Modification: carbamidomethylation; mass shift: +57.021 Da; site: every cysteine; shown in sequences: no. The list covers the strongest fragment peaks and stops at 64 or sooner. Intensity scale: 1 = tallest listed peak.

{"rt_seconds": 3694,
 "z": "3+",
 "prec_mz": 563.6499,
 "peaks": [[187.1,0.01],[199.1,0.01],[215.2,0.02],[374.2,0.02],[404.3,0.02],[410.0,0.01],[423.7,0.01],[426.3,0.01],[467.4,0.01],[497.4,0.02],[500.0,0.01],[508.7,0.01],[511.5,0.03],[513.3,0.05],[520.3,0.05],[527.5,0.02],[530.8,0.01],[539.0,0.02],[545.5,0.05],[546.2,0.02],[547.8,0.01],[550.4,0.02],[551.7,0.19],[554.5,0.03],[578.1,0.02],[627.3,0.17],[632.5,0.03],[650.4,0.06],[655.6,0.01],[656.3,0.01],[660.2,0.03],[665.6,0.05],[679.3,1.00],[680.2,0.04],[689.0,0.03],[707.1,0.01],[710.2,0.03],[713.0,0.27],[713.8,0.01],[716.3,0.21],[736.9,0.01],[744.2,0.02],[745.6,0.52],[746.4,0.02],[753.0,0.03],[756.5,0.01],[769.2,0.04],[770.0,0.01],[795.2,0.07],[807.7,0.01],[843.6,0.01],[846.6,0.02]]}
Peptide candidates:
1. HLGIGTAPVSTQTLQR[Label:13C(6)15N(4)] - 0.90
Elemental formula: C66[13C]6H123N19[15N]4O23
Calculated monoisotopic mass: 1687.9245 Da
Precursor mass error: +2.0 ppm
Intensity explained: 7%
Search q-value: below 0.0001
From protein: Adenylosuccinate lyase (purB, Q99SX9)
Protein positions: 201-216
Organism: Staphylococcus aureus
Stretches of unproven order: H1-A7, S10-Q12, T13-L14
Marked peaks: 374.2 is b8++, 520.3 is y9++, 527.5 is y4+, 650.4 is b7+, 689.0 is b14++, 753.0 is b15++, 846.6 is b9+

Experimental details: Biological source: Staphylococcus aureus subsp. aureus str. Newman. Proteins were proteolysed with trypsin. Frag. method: CID. Fragment m/z values are accurate only to about 0.5.